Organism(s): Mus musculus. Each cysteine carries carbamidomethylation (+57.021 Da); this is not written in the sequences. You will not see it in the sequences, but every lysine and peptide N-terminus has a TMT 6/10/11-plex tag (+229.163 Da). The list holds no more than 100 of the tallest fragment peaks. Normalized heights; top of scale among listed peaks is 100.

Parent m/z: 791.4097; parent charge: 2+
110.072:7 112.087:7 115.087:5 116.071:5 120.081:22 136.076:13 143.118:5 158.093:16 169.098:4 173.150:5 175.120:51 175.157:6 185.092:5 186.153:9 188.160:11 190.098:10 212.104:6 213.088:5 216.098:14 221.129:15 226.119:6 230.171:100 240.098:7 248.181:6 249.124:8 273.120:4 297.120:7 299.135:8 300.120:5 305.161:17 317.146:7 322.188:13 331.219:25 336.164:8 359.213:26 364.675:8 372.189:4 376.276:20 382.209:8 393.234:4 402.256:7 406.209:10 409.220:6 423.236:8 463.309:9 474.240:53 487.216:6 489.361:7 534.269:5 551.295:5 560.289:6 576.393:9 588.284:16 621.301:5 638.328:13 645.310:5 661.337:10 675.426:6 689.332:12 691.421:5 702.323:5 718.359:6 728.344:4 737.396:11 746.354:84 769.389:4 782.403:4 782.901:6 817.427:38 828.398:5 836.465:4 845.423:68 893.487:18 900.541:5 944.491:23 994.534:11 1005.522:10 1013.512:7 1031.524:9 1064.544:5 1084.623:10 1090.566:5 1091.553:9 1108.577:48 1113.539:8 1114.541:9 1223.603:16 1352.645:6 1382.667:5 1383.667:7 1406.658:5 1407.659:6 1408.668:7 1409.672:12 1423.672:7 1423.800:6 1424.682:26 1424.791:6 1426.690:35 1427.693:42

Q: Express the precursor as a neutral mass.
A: The calculation (m/z − 1.00728) × 2 returns 1580.805 Da.

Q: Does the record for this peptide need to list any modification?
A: The answer is yes: deamidation on N2.

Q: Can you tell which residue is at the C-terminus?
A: Arginine, symbol R.

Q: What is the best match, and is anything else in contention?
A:
1. EN[Deamidated]NTGVVSQTFR | 0.99

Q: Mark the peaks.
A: 112.087 Imm-R-NH3 | 120.081 Imm-F | 158.093 y1-NH3 | 175.120 y1 | 216.098 internal NT | 221.129 internal TF-CO | 230.171 tag ion | 249.124 internal TF | 273.120 internal NTG | 299.135 internal SQT-H2O | 305.161 y2-NH3 | 317.146 internal SQT | 322.188 y2 | 331.219 a1 | 359.213 b1 | 372.189 internal NTGV | 406.209 y3-NH3 | 423.236 y3 | 474.240 b2 | 534.269 y4-NH3 | 551.295 y4 | 560.289 a3 | 588.284 b3 | 621.301 y5-NH3 | 638.328 y5 | 661.337 a4 | 689.332 b4 | 718.359 a5 | 728.344 b5-H2O | 737.396 y6 | 746.354 b5 | 782.403 precursor-H2O++ | 782.901 precursor-NH3++ | 817.427 a6 | 828.398 b6-NH3 | 836.465 y7 | 845.423 b6 | 893.487 y8 | 944.491 b7 | 994.534 y9 | 1013.512 b8-H2O | 1031.524 b8 | 1090.566 y10-H2O | 1091.553 y10-NH3 | 1108.577 y10 | 1223.603 y11

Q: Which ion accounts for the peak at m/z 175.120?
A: The ion observed at m/z 175.120 is y1. It represents the last residue (R), charge 1+.